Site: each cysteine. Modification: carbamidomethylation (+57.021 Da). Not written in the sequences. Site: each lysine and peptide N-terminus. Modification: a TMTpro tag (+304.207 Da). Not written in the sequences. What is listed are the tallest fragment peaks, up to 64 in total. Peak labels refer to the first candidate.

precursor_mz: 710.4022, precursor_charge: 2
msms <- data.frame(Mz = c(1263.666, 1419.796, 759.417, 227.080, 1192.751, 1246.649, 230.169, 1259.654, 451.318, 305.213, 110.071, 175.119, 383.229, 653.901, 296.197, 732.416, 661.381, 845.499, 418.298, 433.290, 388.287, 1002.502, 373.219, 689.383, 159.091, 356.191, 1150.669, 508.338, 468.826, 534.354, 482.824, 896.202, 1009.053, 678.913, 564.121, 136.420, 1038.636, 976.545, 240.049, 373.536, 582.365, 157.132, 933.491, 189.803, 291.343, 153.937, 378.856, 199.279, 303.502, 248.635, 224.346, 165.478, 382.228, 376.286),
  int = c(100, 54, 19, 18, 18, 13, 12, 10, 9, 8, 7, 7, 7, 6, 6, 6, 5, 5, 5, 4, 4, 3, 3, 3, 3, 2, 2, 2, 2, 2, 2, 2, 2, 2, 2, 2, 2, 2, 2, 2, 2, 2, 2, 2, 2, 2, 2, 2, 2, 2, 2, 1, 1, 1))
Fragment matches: 175.119 (y1 +R) | 373.219 (y3 +PT) | 759.417 (y7) | 1002.502 (y9 +QD) | 418.298 (b1 +L) | 661.381 (b3 +QD) | 732.416 (b4 +A) | 845.499 (b5 +I) | 976.545 (b6 +M) | 356.191 (y3-NH3) | 1419.796 (p) | 305.213 (tag ion)
First choice: LQDAIMAPTR
How sure: strong, 90%
Other candidates: none
PTMs: only the fixed ones
Precursor error: +1.6 ppm
Cleavages seen: 7 of 9
Measured neutral mass: 1418.790 Da
Stretches of unproven order: Q2-D3, P8-T9

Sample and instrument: Enzymatic digestion was performed using trypsin. The mass spectrometer used for acquisition was Orbitrap Exploris 480. These are deconvoluted peaks, so an ion of higher charge, the precursor included, can appear at its 1+ m/z.